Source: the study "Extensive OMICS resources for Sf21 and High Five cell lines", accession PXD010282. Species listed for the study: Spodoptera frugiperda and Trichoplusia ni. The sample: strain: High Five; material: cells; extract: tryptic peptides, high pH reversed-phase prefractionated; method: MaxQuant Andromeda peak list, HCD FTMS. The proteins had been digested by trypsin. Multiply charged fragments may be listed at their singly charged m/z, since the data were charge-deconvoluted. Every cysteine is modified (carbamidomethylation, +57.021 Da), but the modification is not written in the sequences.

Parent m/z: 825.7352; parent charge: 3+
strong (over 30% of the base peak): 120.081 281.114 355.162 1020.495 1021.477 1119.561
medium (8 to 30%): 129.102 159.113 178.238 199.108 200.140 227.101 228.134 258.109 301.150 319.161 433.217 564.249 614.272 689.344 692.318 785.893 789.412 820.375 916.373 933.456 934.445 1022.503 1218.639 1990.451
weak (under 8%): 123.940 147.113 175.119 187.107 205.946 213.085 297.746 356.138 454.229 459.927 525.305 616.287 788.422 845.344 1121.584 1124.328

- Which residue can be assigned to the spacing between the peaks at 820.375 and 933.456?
  It works out to 113.081, which fits leucine or isoleucine (L/I) (residue mass 113.084).

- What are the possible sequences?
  {"SVNLDSWTPEQVVSLQQMGNSR": "near certain, 99%"}

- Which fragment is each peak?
  y1 +R 175.119
y4 +GNS 433.217
y5 +M 564.249
y6 +Q 692.318
y7 +Q 820.375
y8 +L 933.456
y9 +S 1020.495
y10 +V 1119.561
y11 +V 1218.639
b2 +SV 187.107
b3 +N 301.150
b6 +LDS 616.287
a2 159.113
int(PEQ) 355.162
int(PEQV) 454.229

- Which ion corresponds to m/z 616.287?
  The identity of the m/z 616.287 peak is b6: the first 6 residues (SVNLDS), charge 1+.

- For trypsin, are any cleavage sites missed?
  No, none.

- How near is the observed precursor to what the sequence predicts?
  The expected m/z is 825.7359, making the error -0.9 ppm.